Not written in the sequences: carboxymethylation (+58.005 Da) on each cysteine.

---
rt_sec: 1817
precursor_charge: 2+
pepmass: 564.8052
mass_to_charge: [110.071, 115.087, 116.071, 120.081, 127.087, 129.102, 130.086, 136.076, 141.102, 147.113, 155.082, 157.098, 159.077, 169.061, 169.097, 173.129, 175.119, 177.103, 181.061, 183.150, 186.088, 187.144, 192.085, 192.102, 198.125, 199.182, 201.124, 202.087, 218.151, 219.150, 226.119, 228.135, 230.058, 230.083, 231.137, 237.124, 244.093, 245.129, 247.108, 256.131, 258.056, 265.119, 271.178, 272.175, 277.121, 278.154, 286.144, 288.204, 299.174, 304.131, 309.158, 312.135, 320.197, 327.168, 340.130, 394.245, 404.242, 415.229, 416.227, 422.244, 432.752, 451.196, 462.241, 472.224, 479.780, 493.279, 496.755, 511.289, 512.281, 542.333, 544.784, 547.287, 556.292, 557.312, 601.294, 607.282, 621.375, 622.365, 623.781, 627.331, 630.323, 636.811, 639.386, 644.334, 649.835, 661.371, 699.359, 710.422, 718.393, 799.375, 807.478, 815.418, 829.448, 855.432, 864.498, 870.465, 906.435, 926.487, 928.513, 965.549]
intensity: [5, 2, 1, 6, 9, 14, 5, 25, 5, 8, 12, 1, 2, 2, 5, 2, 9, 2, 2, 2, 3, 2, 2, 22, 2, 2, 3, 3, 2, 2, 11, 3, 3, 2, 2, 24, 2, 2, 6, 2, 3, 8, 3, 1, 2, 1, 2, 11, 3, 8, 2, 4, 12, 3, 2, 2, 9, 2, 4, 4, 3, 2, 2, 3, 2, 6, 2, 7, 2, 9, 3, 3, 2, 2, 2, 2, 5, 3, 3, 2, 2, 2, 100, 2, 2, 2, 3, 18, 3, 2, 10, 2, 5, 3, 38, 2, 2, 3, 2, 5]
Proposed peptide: YTGPAPPNLAK
Est. probability: 99%
Modified residues: none | Theoretical neutral mass: 1127.5975 Da | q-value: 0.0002 | Observed mass: 1127.596 Da
Fragment ions: 127.087 internal GP-CO, 129.102 y1-H2O, 130.086 y1-NH3, 136.076 immonium Y, 141.102 internal PA-CO, 147.113 y1, 155.082 internal GP, 159.077 internal TG, 169.097 internal PA, 201.124 y2-NH3, 218.151 y2, 226.119 internal GPA, 228.135 internal NL, 237.124 a2, 247.108 b2-H2O, 256.131 internal TGP, 265.119 b2, 299.174 internal NLA, 304.131 b3-H2O, 309.158 internal PPN, 320.197 y6++, 327.168 internal TGPA, 404.242 y8++, 422.244 internal PPNL, 432.752 y9++, 472.224 b5-H2O, 493.279 internal PPNLA, 542.333 y5, 556.292 parent-NH3++, 622.365 y6-NH3, 639.386 y6, 710.422 y7, 807.478 y8, 864.498 y9, 965.549 y10

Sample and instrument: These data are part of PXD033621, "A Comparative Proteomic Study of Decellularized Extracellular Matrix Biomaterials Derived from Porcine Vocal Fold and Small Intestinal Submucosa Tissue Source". Sample organism: Sus scrofa. Sample details: material: vocal fold; treatment: decellularized. Enzymatic digestion was performed using trypsin. The mass spectrometer was Orbitrap Fusion.